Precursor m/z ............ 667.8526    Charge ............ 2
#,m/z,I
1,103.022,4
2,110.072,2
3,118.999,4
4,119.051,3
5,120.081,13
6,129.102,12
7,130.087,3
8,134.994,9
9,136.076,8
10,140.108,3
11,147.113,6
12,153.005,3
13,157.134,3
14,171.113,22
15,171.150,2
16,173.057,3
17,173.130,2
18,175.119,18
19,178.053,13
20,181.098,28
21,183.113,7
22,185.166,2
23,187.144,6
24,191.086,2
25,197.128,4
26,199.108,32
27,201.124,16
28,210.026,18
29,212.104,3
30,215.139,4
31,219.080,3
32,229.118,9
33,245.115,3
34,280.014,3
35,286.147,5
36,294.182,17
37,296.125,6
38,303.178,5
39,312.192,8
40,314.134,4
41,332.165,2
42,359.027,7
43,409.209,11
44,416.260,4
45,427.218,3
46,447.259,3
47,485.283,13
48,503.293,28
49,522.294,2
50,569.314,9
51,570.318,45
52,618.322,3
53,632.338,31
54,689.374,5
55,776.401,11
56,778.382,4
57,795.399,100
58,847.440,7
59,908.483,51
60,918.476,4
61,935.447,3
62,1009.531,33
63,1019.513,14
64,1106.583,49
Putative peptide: LDPTIYESIQR (confidence 99%)
Modifications: none
Chemical formula: C59H95N15O20
Monoisotopic mass: 1333.6878 Da
Matched intensity: 68%
Cleavages seen: 9 of 10
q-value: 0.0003
Neutral mass: 1333.691 Da
Order taken from the database: L1-D2
Fragment annotation:
m/z 795.399: y6
m/z 908.483: y7
m/z 1106.583: y9
m/z 1009.531: y8
m/z 199.108: PT internal
m/z 632.338: y5
m/z 181.098: PT-H2O internal
m/z 503.293: y4
m/z 171.113: PT-CO internal
m/z 175.119: y1
m/z 294.182: PTI-H2O internal
m/z 201.124: a2
m/z 485.283: y4-H2O
m/z 409.209: b4-H2O
m/z 229.118: b2
m/z 312.192: PTI internal
m/z 136.076: imm. Y
m/z 187.144: TI-CO internal
m/z 296.125: DPT-H2O internal
m/z 286.147: y2-NH3
m/z 303.178: y2
m/z 215.139: TI internal
m/z 314.134: DPT internal
m/z 197.128: TI-H2O internal
m/z 416.260: y3
m/z 427.218: b4
m/z 522.294: b5-H2O

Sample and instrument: Species listed for the study: Chlamydomonas reinhardtii and Saccharomyces cerevisiae. The study asks how the ER membrane protein Ema19 affects the fate of mitochondrial precursor proteins that fail to be imported in yeast. Experimental condition: material: cell lysate; medium: full medium with 2% glucose; extract: GFP-Trap co-immunoprecipitation, on-bead tryptic digest. Protease: trypsin. Mass spectrometer used: Q Exactive HF. Where isotope peaks gave a fragment's charge, it was converted to its singly charged m/z.